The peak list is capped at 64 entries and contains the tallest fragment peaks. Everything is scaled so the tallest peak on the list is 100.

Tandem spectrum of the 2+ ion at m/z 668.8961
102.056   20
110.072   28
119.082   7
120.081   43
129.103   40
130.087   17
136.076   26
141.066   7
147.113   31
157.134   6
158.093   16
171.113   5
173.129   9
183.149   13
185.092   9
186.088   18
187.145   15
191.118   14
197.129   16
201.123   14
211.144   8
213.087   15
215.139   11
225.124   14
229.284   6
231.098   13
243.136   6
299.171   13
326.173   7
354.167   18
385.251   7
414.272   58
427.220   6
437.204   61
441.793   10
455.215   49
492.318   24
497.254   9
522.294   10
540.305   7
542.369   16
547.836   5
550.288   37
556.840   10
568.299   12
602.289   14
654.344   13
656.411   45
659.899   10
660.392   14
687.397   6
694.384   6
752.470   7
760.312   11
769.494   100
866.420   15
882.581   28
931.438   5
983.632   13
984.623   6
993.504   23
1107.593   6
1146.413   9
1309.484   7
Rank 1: (-17.03)-QLETILNKPGLK - almost certain, 99%
PTMs: cyclisation to pyroglutamate on the N-terminus
Cleavages seen: 8 of 11
Organism: Mus musculus
Observed mass: 1335.778 Da
Stretches of unproven order: Q1-L2, P9-L11
Annotated peaks:
m/z 102.056: imm E
m/z 129.103: y1-H2O
m/z 130.087: y1-NH3
m/z 147.113: y1
m/z 171.113: internal GL
m/z 187.145: internal TI-CO
m/z 197.129: a2
m/z 213.087: internal ET-H2O
m/z 215.139: internal TI
m/z 225.124: b2
m/z 231.098: internal ET
m/z 243.136: internal LE
m/z 326.173: a3
m/z 354.167: b3
m/z 385.251: y7++
m/z 414.272: y4
m/z 427.220: a4
m/z 437.204: b4-H2O
m/z 441.793: y8++
m/z 455.215: b4
m/z 492.318: y9++
m/z 540.305: a5
m/z 542.369: y5
m/z 547.836: y10-H2O++
m/z 550.288: b5-H2O
m/z 556.840: y10++
m/z 568.299: b5
m/z 656.411: y6
m/z 752.470: y7-NH3
m/z 769.494: y7
m/z 882.581: y8
m/z 983.632: y9

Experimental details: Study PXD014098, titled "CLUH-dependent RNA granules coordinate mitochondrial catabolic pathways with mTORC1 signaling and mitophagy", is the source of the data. Origin (species): Mus musculus. Conditions of this sample: material: primary hepatocytes; genotype: liver-specific Cluh knockout. Digestion was done with trypsin. For these measurements the instrument was Q Exactive and fragmentation was done by HCD.